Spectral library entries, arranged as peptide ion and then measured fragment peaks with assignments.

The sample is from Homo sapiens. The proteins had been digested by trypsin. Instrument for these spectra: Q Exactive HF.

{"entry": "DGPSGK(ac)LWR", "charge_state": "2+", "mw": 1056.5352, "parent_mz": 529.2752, "mz_values": [84.081,85.040,88.040,116.071,126.091,127.050,127.087,139.086,145.061,155.082,157.097,158.093,167.082,173.056,175.119,185.092,224.103,228.134,242.112,252.098,259.141,269.135,270.106,271.114,281.134,293.124,297.156,300.170,304.104,311.134,312.118,315.165,321.119,325.151,327.144,329.144,339.129,341.217,344.171,350.145,361.198,378.142,385.717,395.167,396.150,412.219,434.246,443.250,454.242,457.256,462.757,474.281,511.259,525.301,548.240,566.253,644.388,684.385,701.408,770.427,788.440,798.425,885.492,952.494], "intensity_values": [8,5,11,5,20,6,14,2,10,6,21,3,4,8,38,12,27,7,5,7,2,3,3,2,2,4,3,2,2,8,2,6,4,3,2,2,9,3,9,4,37,4,7,3,4,6,4,54,3,4,2,37,2,3,3,2,19,2,85,9,100,11,9,3], "assignment": ["","","a1","","immonium K(ac)-NH3","","int(GP-CO)","","a2","int(GP)","int(PS-CO)","y1-NH3","int(PS-H2O)","b2","y1","int(PS)","","int(GK(ac))","a3","b3-H2O","","","b3","","","","int(SGK(ac)-H2O)","int(LW)","","","","int(SGK(ac))","","","","","b4-H2O","int(GK(ac)L)","y2-NH3","","y2","","y6-H2O++","","b5-H2O","int(PSGK(ac))","y7-H2O++","y7++","","y3-NH3","y8-H2O++","y3","","int(PSGK(ac)L)","","b6-H2O","y4","y5-NH3","y5","y6-H2O","y6","","y7",""]}
Reliability: 99%